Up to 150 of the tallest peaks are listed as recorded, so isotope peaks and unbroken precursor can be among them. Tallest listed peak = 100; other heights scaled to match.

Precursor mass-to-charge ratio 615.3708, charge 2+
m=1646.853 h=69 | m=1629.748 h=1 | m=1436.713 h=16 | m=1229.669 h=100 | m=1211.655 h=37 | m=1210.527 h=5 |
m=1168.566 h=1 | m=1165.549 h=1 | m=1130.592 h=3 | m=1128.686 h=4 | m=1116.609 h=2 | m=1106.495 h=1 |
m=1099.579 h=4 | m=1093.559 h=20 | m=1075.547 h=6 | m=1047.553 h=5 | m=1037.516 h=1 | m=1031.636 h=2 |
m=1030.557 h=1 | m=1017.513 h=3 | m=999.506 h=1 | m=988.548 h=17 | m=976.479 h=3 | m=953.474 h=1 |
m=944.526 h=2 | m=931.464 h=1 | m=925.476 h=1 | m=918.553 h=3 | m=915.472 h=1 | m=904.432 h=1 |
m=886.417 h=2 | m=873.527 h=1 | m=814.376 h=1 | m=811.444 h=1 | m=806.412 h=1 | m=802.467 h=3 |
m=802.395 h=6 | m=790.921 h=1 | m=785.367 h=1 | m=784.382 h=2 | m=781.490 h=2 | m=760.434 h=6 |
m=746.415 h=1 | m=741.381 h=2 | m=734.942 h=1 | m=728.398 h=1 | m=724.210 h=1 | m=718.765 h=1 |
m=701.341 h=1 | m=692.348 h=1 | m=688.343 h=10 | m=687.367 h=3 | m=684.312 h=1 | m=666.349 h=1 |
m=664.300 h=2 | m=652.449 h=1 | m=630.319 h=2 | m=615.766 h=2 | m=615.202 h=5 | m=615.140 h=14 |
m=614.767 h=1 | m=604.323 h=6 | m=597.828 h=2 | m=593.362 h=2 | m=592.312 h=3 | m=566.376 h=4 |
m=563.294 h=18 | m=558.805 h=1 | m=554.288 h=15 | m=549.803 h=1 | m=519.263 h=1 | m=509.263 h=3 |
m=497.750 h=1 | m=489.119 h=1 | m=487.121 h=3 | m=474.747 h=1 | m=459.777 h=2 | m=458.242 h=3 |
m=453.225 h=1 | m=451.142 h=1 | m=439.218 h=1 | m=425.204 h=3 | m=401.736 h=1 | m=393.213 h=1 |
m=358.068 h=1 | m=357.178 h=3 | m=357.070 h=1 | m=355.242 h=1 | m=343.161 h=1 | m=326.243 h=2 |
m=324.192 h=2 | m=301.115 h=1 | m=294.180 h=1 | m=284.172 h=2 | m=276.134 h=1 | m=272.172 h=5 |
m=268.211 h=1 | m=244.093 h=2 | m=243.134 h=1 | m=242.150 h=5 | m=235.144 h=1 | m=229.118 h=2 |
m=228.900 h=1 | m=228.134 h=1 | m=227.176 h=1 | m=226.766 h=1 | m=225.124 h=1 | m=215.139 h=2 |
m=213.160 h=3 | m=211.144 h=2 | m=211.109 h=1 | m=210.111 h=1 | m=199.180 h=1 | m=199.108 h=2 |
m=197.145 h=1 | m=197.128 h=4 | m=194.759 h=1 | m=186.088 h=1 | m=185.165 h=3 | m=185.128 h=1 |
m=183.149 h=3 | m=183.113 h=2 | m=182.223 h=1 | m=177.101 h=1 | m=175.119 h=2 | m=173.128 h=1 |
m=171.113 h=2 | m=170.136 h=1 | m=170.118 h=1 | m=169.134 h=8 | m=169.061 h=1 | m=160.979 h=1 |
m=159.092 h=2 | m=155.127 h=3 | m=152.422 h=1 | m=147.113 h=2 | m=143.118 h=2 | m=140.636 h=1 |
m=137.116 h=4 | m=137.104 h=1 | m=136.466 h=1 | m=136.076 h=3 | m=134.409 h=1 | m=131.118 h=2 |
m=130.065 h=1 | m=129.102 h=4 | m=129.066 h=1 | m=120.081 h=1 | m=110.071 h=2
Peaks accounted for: y1+ +K[Label:13C(6)15N(2)] = 155.127 | y2+ +I = 268.211 | y3+ +S = 355.242 | y6+ +IAL = 652.449 | y7+ +E = 781.490 | y8+ +H = 918.553 | y8++ = 459.777 | y9+ +L = 1031.636 | y10+ +P = 1128.686 | b2+ +TP = 199.108 | y1-H2O+ = 137.116 | b3-H2O+ = 294.180 | b9-H2O+ = 944.526 | a2+ = 171.113 | H immonium = 110.071
Rank 1: TPLHEIALSIK[Label:13C(6)15N(2)]
Confidence: uncertain
Neutral mass: 1228.727 Da

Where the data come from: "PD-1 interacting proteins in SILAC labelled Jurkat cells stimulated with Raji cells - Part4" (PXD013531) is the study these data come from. The sample comes from Homo sapiens. Experimental condition: strain: Jurkat T cells with heavy-labelled Raji B cells; material: PD-1-OST affinity-purified complexes from cell lysate; extract: Strep-Tactin affinity purification. The digest was prepared with trypsin. The mass spectrometer was Orbitrap Fusion Lumos. Multiply charged fragments may be listed at their singly charged m/z, since the data were charge-deconvoluted.